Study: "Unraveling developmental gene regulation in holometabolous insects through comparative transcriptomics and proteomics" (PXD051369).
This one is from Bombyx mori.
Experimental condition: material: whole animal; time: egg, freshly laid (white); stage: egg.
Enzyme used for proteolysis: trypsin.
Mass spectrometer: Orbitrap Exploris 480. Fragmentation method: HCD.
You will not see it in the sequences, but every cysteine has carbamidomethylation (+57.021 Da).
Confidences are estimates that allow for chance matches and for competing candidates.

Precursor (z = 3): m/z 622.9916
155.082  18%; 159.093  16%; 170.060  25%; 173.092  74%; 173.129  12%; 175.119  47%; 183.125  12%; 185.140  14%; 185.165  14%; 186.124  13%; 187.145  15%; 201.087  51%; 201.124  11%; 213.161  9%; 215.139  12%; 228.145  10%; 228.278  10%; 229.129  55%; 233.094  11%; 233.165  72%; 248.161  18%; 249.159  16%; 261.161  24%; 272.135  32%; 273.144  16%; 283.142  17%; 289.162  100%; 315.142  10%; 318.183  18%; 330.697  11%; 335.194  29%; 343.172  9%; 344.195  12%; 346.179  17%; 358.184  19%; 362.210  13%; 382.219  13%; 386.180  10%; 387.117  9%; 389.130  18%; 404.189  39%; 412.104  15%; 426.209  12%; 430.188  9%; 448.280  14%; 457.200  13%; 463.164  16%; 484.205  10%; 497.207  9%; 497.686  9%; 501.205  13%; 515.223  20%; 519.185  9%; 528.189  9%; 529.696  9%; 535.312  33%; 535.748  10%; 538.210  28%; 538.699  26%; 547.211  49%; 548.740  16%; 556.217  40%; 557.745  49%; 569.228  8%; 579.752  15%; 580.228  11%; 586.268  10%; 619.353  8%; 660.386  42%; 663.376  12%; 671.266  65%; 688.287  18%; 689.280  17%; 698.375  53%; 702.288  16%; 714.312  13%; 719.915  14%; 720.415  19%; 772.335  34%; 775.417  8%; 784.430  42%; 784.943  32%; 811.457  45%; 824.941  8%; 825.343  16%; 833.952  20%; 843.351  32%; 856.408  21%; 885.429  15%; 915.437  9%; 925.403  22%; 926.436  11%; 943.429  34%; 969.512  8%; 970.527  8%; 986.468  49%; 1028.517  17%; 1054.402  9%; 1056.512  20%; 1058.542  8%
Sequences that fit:
1. AEAMRPAQ(deam)SILYSLSTK (confidence 0.90)
Modifications: deamidation on Q8
Elemental formula: C81H135N21O27S
Error: -1.5 ppm
Explained intensity: 22%
Precursor neutral mass: 1865.953 Da
Order not fixed by the main ion series: A1-E2, A3-Q8, T16-K17
Fragment matches: y3-H2O(2+) 159.09, a2 173.09, b2 201.09, y2 248.16, y3 335.19, y4 448.28, y5 535.31, y6 698.38, y7 811.46, y15-H2O(2+) 824.94, y15(2+) 833.95, b8 856.41, a9 915.44, b9 943.43, a10 1028.52, b10 1056.51